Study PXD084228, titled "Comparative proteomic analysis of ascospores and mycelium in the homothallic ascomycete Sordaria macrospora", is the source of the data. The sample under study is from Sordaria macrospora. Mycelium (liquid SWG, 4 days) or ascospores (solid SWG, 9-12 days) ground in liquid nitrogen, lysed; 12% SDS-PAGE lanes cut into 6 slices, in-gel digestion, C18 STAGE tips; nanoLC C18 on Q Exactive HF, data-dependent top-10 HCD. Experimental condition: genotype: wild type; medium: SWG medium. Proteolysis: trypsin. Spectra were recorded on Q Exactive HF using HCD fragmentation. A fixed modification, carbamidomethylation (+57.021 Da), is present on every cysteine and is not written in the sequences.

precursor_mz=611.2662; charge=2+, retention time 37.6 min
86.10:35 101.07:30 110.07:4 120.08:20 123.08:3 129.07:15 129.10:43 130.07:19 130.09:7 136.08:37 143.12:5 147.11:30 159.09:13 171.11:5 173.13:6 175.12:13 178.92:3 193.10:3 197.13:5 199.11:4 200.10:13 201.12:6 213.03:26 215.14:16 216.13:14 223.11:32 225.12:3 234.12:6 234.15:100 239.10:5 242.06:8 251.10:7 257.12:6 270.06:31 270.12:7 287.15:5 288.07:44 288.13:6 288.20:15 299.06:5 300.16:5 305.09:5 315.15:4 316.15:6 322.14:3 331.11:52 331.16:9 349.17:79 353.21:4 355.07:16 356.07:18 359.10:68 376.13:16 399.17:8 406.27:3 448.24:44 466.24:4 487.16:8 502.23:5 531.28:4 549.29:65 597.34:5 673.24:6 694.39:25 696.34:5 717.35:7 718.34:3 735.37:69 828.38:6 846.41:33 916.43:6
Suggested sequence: CSGAQ(-17.03)WTVDSK (0.40)
Observed mass: 1220.518 Da
Ion assignments:
y1: 147.11
y2: 234.15
y3: 349.17
y4: 448.24
y5: 549.29
y6: 735.37
y7: 846.41
b3: 305.09
b4: 376.13
b5: 487.16
b6: 673.24
y1-H2O: 129.10
y1-NH3: 130.09
y2-H2O: 216.13
y5-H2O: 531.28
y6-H2O: 717.35
y6-NH3: 718.34
y7-H2O: 828.38
internal GA-CO: 101.07
internal GA: 129.07
internal TV-CO: 173.13
internal TV: 201.12
internal WT-H2O: 270.12
internal WT: 288.13
internal TVD: 316.15
internal Q(-17.03)WT: 399.17
internal WTVD: 502.23
Imm-W: 159.09